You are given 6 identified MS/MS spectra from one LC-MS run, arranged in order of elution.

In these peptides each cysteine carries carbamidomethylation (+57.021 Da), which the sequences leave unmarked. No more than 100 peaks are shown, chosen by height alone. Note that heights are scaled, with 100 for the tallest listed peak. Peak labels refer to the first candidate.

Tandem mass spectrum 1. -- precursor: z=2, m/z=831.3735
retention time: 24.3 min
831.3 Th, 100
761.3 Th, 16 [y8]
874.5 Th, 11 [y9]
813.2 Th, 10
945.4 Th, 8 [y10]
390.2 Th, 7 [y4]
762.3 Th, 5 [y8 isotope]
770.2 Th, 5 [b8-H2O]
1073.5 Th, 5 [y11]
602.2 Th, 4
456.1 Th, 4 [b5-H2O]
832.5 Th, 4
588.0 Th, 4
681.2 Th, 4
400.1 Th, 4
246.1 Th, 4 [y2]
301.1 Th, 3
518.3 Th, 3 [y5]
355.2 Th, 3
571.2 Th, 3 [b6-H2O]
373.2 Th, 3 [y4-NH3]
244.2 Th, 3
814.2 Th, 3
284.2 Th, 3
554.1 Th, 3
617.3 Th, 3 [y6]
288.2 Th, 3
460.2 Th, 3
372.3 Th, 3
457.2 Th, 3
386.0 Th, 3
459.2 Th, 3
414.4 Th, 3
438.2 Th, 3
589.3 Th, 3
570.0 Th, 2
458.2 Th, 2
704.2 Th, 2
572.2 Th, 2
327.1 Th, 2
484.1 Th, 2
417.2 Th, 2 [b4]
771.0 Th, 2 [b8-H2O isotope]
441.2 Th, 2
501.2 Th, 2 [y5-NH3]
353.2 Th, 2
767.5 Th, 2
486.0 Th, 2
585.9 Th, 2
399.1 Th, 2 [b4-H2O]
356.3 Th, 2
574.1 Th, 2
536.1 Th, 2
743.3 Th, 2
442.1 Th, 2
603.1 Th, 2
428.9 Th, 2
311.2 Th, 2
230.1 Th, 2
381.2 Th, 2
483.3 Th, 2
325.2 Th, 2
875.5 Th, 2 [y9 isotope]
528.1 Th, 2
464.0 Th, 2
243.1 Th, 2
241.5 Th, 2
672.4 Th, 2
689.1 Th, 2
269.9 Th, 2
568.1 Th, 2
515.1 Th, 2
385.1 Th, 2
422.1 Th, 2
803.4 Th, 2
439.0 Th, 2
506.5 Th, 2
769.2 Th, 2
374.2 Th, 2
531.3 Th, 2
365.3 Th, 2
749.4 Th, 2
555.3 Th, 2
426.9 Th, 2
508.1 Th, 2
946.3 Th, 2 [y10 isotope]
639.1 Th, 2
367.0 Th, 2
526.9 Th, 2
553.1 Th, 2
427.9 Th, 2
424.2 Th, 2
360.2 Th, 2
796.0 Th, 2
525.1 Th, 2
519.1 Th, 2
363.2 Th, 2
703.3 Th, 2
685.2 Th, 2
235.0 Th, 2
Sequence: EGDDGDQALGSVQGSAR (99%)
Mods: none | Precursor error: +2.2 ppm | Intensity explained: 24% | Bonds covered: 9 of 16 | Protein: Uncharacterized protein YojO (yojO, O31849)

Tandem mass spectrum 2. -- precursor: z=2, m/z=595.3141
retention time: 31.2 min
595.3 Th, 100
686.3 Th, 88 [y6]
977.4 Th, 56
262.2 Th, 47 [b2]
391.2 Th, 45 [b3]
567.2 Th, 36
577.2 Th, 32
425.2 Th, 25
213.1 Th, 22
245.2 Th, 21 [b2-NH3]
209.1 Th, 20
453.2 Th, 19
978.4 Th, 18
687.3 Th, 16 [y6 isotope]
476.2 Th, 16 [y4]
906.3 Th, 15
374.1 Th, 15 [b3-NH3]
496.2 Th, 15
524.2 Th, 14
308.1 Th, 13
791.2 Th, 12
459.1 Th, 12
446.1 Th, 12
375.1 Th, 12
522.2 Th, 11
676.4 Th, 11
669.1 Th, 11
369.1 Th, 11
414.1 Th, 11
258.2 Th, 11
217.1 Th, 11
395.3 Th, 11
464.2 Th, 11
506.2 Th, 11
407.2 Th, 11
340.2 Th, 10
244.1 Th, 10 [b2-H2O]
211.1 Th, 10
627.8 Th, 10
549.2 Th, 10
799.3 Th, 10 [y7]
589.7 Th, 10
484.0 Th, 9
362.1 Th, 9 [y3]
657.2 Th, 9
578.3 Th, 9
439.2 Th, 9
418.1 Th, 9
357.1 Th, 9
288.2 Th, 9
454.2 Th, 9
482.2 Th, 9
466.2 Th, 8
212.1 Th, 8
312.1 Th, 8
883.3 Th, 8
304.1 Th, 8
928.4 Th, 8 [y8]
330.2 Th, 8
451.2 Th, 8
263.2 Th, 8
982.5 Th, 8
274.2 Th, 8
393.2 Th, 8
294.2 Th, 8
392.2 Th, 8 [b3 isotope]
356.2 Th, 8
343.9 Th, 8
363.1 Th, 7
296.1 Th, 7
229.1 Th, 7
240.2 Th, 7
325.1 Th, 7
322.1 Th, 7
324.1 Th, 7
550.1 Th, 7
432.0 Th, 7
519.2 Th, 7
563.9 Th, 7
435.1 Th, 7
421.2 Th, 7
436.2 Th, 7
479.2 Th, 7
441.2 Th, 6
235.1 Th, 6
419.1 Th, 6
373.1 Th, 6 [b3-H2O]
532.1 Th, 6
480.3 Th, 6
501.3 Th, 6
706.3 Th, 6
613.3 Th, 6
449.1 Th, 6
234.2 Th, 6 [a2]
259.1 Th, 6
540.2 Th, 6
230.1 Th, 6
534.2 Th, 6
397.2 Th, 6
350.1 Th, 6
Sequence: FNEIPINNTK (99%)
Mods: none | Precursor error: -0.2 ppm | Intensity explained: 24% | Bonds covered: 5 of 9 | Protein: Endonuclease YhcR (yhcR, P54602)

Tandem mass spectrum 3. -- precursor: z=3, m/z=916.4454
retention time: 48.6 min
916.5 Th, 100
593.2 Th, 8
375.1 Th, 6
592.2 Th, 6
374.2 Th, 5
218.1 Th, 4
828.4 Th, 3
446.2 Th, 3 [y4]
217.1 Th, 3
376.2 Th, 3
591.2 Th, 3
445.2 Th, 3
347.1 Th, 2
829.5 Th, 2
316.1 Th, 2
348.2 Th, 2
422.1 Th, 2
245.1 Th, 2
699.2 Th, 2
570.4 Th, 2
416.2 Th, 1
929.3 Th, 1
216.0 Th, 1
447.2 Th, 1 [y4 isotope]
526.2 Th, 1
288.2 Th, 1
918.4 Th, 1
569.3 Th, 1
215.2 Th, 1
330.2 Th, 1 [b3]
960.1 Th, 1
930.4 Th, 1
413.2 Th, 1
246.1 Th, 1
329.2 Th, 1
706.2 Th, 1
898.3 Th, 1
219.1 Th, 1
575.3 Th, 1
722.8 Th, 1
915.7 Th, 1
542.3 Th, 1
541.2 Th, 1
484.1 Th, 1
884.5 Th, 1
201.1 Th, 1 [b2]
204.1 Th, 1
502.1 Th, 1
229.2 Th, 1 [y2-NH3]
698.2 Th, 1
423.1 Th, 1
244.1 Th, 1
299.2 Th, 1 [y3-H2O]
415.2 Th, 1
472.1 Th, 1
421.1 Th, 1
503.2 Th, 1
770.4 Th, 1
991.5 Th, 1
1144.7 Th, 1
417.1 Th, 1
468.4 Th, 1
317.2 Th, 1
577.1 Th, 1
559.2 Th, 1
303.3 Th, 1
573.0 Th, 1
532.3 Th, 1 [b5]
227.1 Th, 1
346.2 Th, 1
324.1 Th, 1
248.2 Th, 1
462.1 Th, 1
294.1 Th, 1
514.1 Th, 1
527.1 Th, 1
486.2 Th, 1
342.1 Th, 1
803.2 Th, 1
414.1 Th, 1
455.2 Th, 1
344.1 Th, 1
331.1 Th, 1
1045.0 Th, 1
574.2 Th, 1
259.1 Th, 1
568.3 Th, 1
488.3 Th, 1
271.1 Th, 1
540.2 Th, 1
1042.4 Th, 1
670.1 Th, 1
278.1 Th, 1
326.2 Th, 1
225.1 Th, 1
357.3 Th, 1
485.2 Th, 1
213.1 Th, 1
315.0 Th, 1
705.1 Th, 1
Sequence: TVESDVEALMNVNRDNEALNSEAVK (90%)
Mods: none | Precursor error: +2.3 ppm | Intensity explained: 4% | Bonds covered: 4 of 24 | Protein: Surfactin synthase subunit 3 (srfAC, Q08787)

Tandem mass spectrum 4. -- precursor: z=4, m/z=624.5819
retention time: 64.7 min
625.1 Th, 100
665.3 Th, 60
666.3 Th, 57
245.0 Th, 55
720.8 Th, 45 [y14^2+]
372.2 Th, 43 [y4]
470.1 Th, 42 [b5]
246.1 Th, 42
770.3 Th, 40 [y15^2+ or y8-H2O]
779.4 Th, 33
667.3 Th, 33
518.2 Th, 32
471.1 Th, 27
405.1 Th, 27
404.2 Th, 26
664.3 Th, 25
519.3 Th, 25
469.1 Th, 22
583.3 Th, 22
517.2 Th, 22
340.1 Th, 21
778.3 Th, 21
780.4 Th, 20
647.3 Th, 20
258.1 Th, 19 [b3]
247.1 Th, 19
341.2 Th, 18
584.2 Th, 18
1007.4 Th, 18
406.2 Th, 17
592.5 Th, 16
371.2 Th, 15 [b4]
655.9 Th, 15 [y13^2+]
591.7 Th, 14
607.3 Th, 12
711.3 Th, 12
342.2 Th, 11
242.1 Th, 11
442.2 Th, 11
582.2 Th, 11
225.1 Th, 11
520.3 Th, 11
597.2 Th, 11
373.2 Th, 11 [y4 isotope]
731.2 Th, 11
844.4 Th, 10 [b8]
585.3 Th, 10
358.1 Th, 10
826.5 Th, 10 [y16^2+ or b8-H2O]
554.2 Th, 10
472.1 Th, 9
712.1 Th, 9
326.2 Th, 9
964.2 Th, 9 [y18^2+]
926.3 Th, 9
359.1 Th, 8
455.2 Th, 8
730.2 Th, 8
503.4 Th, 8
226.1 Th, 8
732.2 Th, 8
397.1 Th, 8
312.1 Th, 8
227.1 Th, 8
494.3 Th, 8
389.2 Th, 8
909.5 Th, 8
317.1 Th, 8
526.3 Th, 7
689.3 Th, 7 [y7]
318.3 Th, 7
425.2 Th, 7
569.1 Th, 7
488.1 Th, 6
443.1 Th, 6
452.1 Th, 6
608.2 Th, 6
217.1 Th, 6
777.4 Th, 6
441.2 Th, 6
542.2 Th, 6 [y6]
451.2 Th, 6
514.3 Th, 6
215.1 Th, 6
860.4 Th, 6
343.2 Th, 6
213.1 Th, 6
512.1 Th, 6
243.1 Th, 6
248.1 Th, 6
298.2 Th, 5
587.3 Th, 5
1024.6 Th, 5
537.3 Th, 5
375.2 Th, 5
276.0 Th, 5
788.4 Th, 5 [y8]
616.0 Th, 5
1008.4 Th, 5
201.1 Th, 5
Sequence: GAELVVDCLVEQGVTHVFGIPGAK (99%)
Mods: only the fixed ones | Precursor error: +3.8 ppm | Intensity explained: 18% | Bonds covered: 11 of 23 | Protein: Acetolactate synthase (alsS, Q04789)

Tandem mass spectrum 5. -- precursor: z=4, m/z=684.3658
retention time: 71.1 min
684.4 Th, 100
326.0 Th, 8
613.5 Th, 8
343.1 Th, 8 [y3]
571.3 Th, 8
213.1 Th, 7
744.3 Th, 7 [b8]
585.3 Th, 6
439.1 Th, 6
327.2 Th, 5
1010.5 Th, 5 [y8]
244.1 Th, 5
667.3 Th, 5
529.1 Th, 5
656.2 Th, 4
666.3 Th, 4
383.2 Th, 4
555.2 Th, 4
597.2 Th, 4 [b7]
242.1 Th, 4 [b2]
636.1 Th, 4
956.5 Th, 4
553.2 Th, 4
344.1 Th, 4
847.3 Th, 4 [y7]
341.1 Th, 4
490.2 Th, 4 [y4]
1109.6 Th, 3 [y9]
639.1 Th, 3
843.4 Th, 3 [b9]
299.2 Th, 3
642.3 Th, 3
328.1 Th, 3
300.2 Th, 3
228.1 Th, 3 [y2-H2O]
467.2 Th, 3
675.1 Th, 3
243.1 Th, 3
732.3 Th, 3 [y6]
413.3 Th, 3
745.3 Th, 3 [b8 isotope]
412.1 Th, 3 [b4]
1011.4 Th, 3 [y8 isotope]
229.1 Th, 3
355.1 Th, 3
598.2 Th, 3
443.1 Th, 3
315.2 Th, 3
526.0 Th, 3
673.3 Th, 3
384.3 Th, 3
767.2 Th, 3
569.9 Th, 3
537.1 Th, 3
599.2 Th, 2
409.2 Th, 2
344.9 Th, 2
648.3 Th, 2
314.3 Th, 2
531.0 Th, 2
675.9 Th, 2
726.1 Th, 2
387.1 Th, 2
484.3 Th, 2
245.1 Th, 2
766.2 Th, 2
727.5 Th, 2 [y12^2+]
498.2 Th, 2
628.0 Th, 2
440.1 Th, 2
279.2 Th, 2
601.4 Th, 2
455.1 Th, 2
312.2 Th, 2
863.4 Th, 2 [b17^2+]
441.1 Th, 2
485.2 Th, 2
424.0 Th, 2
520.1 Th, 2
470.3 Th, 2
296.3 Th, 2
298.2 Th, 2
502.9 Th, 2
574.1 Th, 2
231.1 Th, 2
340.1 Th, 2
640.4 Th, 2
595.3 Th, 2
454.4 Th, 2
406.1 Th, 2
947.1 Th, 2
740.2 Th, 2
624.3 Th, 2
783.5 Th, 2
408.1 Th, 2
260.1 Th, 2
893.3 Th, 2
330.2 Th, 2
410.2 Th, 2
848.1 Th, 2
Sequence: IQGIGAGFVPDILNTEVYDEIFPVK (99%)
Mods: none | Precursor error: +2.8 ppm | Intensity explained: 15% | Bonds covered: 12 of 24 | Protein: Cysteine synthase (cysK, P37887)

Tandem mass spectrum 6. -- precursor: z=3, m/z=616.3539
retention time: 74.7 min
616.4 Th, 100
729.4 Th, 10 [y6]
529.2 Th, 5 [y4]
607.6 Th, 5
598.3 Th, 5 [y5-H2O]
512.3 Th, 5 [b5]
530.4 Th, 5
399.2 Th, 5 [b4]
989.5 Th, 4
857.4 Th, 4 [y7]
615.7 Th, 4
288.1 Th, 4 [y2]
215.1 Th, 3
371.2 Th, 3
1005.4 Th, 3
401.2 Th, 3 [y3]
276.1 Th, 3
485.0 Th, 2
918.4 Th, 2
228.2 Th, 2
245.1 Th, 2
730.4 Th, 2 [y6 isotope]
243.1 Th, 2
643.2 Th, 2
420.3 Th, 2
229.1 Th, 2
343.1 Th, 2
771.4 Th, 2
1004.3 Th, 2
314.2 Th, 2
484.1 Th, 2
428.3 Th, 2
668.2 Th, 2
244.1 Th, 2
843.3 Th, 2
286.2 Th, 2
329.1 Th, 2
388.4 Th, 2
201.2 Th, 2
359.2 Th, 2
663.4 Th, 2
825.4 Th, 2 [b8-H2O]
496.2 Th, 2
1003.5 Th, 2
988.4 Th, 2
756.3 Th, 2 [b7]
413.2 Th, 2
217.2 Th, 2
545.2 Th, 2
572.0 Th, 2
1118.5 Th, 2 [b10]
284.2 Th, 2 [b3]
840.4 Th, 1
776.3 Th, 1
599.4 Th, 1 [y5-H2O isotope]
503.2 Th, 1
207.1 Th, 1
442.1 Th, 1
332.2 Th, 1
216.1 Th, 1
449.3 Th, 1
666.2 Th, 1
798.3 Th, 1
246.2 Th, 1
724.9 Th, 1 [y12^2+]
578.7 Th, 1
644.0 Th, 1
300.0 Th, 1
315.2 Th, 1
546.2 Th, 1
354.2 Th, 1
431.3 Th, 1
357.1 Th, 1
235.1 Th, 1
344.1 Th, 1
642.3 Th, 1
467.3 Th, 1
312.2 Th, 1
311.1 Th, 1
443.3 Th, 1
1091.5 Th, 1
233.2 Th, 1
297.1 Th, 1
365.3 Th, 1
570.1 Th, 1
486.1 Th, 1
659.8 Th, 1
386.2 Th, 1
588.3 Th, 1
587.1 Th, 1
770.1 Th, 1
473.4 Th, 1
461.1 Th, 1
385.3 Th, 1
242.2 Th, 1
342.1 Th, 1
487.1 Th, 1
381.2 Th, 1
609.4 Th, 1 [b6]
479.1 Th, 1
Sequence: IGLDLPFSFQLSQLLR (99%)
Mods: none | Precursor error: +2.5 ppm | Intensity explained: 18% | Bonds covered: 10 of 15 | Protein: Energy-coupling factor transporter ATP-binding protein EcfA1 (ecfA, P40735)

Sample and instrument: Organism: Bacillus subtilis subsp. subtilis NCIB 3610 = ATCC 6051 = DSM 10. Recorded for this sample: strain: NCIB 3610; material: pellicle biofilm cells; time: 28 h. Proteins were proteolysed with trypsin. Fragment ions were generated by HCD. Fragment m/z values are accurate only to about 0.5.